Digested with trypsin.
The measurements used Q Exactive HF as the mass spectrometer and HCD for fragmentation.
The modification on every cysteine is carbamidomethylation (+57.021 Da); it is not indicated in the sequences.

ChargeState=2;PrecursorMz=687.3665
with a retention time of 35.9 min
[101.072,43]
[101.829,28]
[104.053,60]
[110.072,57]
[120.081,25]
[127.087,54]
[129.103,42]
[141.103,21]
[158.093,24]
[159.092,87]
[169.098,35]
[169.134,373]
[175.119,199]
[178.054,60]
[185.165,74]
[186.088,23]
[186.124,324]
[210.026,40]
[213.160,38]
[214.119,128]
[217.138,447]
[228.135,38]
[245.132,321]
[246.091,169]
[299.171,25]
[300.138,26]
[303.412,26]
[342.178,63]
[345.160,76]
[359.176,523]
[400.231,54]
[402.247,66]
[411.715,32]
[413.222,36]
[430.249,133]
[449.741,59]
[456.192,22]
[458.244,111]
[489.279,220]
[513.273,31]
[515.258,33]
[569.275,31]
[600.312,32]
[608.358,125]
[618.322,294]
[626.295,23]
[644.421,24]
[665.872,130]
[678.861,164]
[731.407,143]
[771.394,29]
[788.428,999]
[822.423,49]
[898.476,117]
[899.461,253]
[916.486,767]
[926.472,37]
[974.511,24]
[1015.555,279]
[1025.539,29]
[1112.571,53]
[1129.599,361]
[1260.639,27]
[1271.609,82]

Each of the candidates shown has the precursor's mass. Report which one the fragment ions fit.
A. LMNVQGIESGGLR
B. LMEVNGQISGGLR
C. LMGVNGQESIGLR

Candidate A: LMNVQGIESGGLR. How many b and y ions match? 13 for A, 6 for B and 5 for C.

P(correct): 99%
Fragment annotation:
788.428	y8
916.486	y9
359.176	b3
217.138	a2
1129.599	y11
186.124	int(NV-CO)
245.132	b2
618.322	y6
1015.555	y10
899.461	y9-NH3
489.279	y5
175.119	y1
246.091	int(MN)
731.407	y7
430.249	a4
214.119	int(NV)
898.476	y9-H2O
458.244	b4
345.160	int(MNV)
402.247	y4
342.178	int(NVQ)
104.053	immonium M
449.741	y9-H2O(2+)
1112.571	y11-NH3
101.072	immonium Q
228.135	int(VQ)
600.312	y6-H2O
569.275	b5-NH3
771.394	y8-NH3
1260.639	y12
299.171	int(QGI)
158.093	y1-NH3
186.088	int(QG)
626.295	b6-NH3